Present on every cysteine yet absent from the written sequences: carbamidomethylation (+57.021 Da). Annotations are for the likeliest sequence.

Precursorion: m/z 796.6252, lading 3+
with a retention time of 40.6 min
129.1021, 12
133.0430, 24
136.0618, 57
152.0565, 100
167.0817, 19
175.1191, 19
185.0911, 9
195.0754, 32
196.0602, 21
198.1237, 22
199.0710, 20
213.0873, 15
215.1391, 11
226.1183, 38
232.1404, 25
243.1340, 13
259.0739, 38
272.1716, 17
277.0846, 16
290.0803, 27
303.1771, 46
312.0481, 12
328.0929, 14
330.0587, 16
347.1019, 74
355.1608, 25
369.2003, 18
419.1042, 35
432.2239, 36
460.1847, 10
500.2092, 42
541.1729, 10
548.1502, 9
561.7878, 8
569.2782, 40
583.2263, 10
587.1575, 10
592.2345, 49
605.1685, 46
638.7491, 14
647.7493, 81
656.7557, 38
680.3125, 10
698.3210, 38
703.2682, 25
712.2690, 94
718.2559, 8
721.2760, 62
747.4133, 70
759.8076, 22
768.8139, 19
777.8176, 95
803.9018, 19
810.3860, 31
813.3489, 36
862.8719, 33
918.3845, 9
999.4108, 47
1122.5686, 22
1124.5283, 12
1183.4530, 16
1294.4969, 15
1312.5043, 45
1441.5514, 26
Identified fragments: 175.1191 = y1, 232.1404 = y2, 303.1771 = y3, 432.2239 = y4, 569.2782 = y5, 698.3210 = y6, 813.3489 = y7, 999.4108 = y9, 500.2092 = y9^2+, 277.0846 = b2, 680.3125 = y6-H2O, 1183.4530 = y11-H3PO4, 592.2345 = y11-H3PO4^2+, 1312.5043 = y12-H3PO4, 656.7557 = y12-H3PO4^2+, 1441.5514 = y13-H3PO4, 721.2760 = y13-H3PO4^2+, 777.8176 = y14-H3PO4^2+, 862.8719 = y16-H3PO4^2+, 213.0873 = b2-CH4SO, 259.0739 = b2-H2O, 419.1042 = b3-H2O, 548.1502 = b4-H2O, 605.1685 = b5-H2O, 718.2559 = b6-H2O, 215.1391 = int(LE-CO), 243.1340 = int(LE), 290.0803 = int(CE), 347.1019 = int(CEG), 460.1847 = int(CEGL), 133.0430 = immonium C(cam)
Candidate: EM[Oxidation]CEGLLEES[Phospho]DGEDEHEAGR
How sure: 99%
Chemical formula: C89H139N26O45PS2
Theoretical neutral mass: 2386.8567 Da
Precursor mass error: -1.2 ppm
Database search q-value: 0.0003
Source protein: Ribosome biogenesis protein NOP53 (Nop53, Q8BK35)
Residues whose order the peaks leave open: E1-M2, C3-D11, G12-E13

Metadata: This sample is of Mus musculus origin. Experimental condition: strain: MMTV-PyMT tumour-derived cancer cells; material: cultured tumour epithelial cells; time: 2 days; extract: phosphopeptides (TiO2 enrichment). Digestion enzyme: trypsin. Analysis was carried out on Q Exactive.